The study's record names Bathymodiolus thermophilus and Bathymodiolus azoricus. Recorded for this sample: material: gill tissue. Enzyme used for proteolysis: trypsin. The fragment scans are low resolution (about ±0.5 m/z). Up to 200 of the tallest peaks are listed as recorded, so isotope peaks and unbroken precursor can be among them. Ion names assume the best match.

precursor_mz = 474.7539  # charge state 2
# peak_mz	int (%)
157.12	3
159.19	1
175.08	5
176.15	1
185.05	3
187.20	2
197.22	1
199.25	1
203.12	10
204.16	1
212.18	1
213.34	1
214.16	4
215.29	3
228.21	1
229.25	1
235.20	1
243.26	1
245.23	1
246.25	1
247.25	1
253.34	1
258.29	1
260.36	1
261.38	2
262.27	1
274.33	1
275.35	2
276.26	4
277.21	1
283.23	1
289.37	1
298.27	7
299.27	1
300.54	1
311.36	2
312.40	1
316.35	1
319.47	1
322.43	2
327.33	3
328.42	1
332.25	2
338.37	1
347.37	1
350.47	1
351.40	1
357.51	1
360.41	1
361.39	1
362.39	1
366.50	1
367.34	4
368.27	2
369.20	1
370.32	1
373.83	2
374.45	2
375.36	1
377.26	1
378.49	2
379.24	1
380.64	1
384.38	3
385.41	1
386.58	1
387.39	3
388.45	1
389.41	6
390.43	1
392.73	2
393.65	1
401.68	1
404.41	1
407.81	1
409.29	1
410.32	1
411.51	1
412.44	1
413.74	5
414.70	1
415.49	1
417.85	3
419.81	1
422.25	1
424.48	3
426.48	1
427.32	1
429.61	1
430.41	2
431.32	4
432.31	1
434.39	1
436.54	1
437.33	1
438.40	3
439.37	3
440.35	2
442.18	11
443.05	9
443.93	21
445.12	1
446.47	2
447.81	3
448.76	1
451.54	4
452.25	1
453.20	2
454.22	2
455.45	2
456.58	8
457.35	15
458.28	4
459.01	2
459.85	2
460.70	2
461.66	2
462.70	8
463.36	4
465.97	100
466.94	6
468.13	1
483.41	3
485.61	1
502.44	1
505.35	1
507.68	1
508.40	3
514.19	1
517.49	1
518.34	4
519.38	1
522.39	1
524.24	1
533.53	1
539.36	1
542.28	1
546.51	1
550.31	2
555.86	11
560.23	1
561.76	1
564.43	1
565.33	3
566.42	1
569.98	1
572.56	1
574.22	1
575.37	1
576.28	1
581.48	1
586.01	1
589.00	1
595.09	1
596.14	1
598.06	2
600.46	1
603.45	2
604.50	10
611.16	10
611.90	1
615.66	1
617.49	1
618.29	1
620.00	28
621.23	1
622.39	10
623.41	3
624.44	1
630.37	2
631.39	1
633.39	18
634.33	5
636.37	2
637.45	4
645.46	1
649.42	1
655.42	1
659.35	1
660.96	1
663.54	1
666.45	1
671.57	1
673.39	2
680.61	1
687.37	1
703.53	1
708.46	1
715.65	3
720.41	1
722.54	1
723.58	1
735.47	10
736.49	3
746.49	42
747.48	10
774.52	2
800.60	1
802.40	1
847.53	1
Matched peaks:
276.26: y2 +TR
389.41: y3 +I
518.34: y4 +E
633.39: y5 +D
746.49: y6 +L
203.12: b2 +TT
431.32: b4 +LD
673.39: b6 +EI
185.05: b2-H2O
298.27: b3-H2O
465.97: precursor-H2O(2+)
390.43: y3 M+1
432.31: b4 M+1
519.38: y4 M+1
634.33: y5 M+1
747.48: y6 M+1
What it could be:
1. TTLDEITR [near certain]
Calculated monoisotopic mass: 947.4924 Da
Explained intensity: 35%
Cleavages seen: 5 of 7
Observed mass: 947.493 Da
Residues whose order the peaks leave open: T7-R8